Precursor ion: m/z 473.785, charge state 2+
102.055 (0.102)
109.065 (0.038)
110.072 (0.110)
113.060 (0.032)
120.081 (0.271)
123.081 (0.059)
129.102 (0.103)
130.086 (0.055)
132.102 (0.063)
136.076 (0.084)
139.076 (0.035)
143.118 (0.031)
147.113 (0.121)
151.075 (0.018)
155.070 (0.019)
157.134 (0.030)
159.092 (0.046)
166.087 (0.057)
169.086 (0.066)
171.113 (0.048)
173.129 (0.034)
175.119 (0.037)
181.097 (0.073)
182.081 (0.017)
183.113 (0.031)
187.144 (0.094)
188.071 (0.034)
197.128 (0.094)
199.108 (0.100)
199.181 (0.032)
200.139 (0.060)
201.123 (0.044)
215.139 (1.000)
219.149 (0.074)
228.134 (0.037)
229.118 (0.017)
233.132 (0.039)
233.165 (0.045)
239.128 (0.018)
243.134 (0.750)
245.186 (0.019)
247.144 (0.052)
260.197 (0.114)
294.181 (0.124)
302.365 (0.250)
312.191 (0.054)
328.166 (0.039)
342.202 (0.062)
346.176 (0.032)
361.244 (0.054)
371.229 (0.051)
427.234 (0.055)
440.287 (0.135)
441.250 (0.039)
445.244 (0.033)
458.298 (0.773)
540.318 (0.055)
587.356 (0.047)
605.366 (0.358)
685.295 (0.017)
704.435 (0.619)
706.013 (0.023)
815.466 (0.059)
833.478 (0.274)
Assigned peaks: Imm-E (102.055), Imm-F (120.081), y1-H2O (129.102), y1-NH3 (130.086), y1 (147.113), internal PT-CO (171.113), internal PT-H2O (181.097), internal PT (199.108), internal EV-CO (201.123), a2 (215.139), internal VF-CO (219.149), internal EV (229.118), b2 (243.134), internal VF (247.144), y2 (260.197), y5-H2O++ (294.181), internal PTI (312.191), internal FPT-H2O (328.166), b3 (342.202), internal FPT (346.176), y3 (361.244), y4-H2O (440.287), internal VFPT (445.244), y4 (458.298), y5-H2O (587.356), y5 (605.366), y6 (704.435), y7-H2O (815.466), y7 (833.478)
Ranking: {"LEVFPTIK": "99%"}
Calculated monoisotopic mass: 945.5535 Da
Matched intensity: 76%
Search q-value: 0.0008
Peptide ends: one end was not made by the enzyme
Order not fixed by the main ion series: none

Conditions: The sample was taken from Legionella pneumophila. Digestion: trypsin. MS instrument: Q Exactive | fragmentation: HCD.